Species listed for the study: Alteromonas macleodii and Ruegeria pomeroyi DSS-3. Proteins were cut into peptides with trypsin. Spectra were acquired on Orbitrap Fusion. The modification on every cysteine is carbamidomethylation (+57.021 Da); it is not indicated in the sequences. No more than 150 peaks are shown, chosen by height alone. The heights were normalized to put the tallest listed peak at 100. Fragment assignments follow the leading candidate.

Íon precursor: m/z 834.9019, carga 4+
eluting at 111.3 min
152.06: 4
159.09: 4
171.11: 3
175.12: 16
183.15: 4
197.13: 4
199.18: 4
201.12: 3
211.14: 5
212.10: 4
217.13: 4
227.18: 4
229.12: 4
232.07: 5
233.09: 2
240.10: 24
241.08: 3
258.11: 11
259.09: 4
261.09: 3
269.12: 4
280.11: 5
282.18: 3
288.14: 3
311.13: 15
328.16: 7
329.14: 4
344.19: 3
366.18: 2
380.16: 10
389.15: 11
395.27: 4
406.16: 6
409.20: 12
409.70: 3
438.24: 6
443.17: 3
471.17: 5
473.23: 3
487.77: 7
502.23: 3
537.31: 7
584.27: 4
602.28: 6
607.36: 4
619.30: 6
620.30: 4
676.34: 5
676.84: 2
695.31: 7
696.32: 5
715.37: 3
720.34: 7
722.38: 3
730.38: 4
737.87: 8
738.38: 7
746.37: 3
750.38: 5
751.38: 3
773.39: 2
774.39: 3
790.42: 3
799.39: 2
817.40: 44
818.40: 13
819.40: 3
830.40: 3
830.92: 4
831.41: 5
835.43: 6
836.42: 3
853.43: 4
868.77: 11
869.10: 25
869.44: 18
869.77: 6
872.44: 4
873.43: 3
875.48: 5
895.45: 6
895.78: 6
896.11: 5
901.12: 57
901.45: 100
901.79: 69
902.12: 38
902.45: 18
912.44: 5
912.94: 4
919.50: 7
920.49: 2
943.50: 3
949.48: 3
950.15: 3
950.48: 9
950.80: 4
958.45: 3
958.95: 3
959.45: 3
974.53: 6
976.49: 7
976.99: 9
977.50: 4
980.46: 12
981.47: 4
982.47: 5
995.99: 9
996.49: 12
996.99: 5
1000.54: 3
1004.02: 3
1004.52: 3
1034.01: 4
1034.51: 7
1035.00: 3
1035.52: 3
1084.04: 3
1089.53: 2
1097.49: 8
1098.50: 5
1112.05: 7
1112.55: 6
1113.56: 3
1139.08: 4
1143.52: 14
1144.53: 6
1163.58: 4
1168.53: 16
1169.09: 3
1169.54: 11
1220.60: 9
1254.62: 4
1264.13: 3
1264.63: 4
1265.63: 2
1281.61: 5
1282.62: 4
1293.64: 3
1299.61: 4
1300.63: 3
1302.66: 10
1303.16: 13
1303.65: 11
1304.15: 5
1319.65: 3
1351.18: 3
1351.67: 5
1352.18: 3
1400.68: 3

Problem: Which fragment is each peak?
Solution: {"901.45": "y24+++ iso1", "901.79": "y24+++ iso2", "901.12": "y24+++", "817.40": "y21+++", "902.12": "y24+++ iso3", "869.10": "y23+++ iso1", "240.10": "b2-H2O", "869.44": "y23+++ iso2", "175.12": "y1", "311.13": "b3-H2O", "1303.16": "y23++ iso1", "980.46": "b17++", "258.11": "b2", "1303.65": "y23++ iso2", "868.77": "y23+++", "1302.66": "y23++", "976.99": "y16++ iso1", "737.87": "y13++", "1097.49": "b10-NH3", "695.31": "y6", "976.49": "y16++", "738.38": "y13++ iso1", "1112.05": "y19++", "1034.51": "y17++ iso1", "1112.55": "y19++ iso1", "869.77": "y23+++ iso3", "232.07": "AC internal", "1098.50": "b10-NH3 iso1", "471.17": "b4-H2O", "912.44": "y15++", "1304.15": "y23++ iso3", "1351.67": "y24++ iso1", "159.09": "immonium W", "912.94": "y15++ iso1", "269.12": "PGN internal", "1264.63": "b22++ iso1", "830.92": "y14++", "197.13": "PV internal", "329.14": "b3", "1034.01": "y17++", "1352.18": "y24++ iso2", "950.15": "y25+++", "241.08": "b2-NH3", "1293.64": "y23-H2O++", "1351.18": "y24++", "171.11": "LG internal", "1264.13": "b22++", "1035.00": "y17++ iso2", "830.40": "precursor-H2O++++", "366.18": "PPGN internal"}

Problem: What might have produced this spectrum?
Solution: EQACFPPGNLGVDKYWPVVNRVDNAYGDR
Reliability: 99%

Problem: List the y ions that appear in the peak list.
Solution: y1, y6, y13, y14, y15, y16, y17, y19, y21, y23, y24 and y25.

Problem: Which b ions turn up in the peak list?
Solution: b2, b3, b17 and b22.

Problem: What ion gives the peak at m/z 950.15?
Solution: m/z 950.15 is assigned as y25+++, that is, the last 25 residues (FPPGNLGVDKYWPVVNRVDNAYGDR), charge 3+.